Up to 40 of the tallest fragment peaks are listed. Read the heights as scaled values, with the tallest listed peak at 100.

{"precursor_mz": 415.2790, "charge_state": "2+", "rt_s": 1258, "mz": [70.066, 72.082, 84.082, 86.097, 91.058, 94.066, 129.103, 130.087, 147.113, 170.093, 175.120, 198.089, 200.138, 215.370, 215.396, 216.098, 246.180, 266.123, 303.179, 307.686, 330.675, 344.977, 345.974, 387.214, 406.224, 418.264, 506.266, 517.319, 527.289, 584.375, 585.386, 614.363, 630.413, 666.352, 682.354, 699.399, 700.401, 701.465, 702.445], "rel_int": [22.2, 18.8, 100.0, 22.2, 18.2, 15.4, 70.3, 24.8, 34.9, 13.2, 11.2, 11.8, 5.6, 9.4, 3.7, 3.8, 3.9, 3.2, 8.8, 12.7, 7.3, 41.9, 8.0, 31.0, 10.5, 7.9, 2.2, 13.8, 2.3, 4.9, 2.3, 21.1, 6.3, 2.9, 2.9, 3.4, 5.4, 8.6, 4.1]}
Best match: KAIVTAVK (99%)
Formula: C38H72N10O10
Taxon: Plasmodium falciparum
Measured neutral mass: 828.543 Da
Peak annotations: 72.082 -> V immonium | 84.082 -> K-17 immonium | 86.097 -> L/I immonium | 129.103 -> y1-18 | 130.087 -> y1-17 | 147.113 -> y1 | 200.138 -> b2 | 246.180 -> y2 | 418.264 -> y4 | 584.375 -> b6 | 630.413 -> y6

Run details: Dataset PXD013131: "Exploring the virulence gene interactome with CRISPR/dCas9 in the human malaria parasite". Material from Plasmodium falciparum 3D7 was analysed. Sample details: strain: 3D7. The digest was prepared with trypsin. Spectra from Q Exactive HF-X, fragmentation method HCD.